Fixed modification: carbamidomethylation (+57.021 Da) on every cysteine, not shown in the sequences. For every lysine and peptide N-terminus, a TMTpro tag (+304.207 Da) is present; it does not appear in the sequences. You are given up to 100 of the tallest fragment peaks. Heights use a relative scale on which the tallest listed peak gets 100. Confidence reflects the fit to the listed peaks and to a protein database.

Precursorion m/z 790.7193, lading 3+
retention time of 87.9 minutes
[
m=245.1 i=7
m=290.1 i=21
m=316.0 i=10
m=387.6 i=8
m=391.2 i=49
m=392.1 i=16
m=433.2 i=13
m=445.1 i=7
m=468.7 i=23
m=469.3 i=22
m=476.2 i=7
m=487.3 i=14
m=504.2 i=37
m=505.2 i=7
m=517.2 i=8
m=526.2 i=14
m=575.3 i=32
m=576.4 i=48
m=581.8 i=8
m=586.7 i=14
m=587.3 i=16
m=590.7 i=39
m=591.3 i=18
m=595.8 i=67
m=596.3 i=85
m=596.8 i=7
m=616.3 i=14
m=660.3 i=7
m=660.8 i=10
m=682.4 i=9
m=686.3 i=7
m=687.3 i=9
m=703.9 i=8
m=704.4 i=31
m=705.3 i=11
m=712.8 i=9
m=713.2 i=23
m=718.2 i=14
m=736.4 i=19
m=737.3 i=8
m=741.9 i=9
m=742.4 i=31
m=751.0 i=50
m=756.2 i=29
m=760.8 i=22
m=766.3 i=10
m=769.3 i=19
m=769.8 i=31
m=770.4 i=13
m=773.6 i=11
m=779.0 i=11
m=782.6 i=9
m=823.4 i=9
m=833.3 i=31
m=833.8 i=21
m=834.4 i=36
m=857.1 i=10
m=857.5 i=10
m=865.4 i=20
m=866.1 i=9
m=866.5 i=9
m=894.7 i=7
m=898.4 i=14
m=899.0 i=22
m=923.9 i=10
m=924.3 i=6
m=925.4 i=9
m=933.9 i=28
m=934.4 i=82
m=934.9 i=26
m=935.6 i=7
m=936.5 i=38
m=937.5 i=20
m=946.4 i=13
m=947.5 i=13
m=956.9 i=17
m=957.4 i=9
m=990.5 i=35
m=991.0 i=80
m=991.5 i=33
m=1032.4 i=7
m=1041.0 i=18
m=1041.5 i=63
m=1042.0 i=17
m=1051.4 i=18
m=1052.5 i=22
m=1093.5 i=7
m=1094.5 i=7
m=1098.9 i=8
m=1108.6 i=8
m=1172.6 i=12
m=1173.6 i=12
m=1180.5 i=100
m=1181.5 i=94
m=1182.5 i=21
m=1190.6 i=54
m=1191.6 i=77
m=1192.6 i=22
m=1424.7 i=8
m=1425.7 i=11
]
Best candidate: TGLCEADEPFLEEALTDR
Match confidence: 99%
Modifications: only the fixed ones
Molecular formula: C95[13C]7H161N23[15N]2O37S
Calculated monoisotopic mass: 2369.1381 Da
Precursor error: -0.9 ppm
Matched intensity: 48%
Cleavages seen: 15 of 17
Protein match: Uncharacterized protein (KY5_4892c, A0A291QDM4)
Position in protein: 232-249
Observed mass: 2369.136 Da
Order not shown by the fragments: T1-L3
Peak identities: 290.1 -> y2; 391.2 -> y3; 392.1 -> y3 iso1; 487.3 -> y4-NH3; 504.2 -> y4; 505.2 -> y4 iso1; 575.3 -> y5; 576.4 -> b3; 596.3 -> y10++; 660.8 -> y11++; 686.3 -> y6-H2O; 687.3 -> y6-NH3; 703.9 -> b10-H2O++; 704.4 -> y6; 705.3 -> y6 iso1; 712.8 -> b10++; 718.2 -> y12++; 736.4 -> b4; 737.3 -> b4 iso1; 769.8 -> b11++; 833.3 -> y7; 865.4 -> b5; 934.4 -> b14++; 936.5 -> b6; 937.5 -> b6 iso1; 946.4 -> y8; 990.5 -> b15++; 1041.5 -> b16++; 1051.4 -> b7; 1093.5 -> y9; 1098.9 -> b17++; 1172.6 -> y10-H2O; 1180.5 -> b8; 1181.5 -> b8 iso1; 1190.6 -> y10; 1424.7 -> b10

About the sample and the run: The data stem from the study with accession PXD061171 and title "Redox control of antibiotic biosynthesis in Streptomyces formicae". This sample is of Streptomyces formicae origin. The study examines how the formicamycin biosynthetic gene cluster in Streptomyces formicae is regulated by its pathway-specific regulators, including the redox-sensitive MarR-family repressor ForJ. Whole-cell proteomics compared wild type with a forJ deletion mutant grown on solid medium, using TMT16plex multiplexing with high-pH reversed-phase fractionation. Protein cleavage by trypsin. These are CID spectra acquired on Orbitrap Eclipse. The fragment scans are low resolution (about ±0.5 m/z).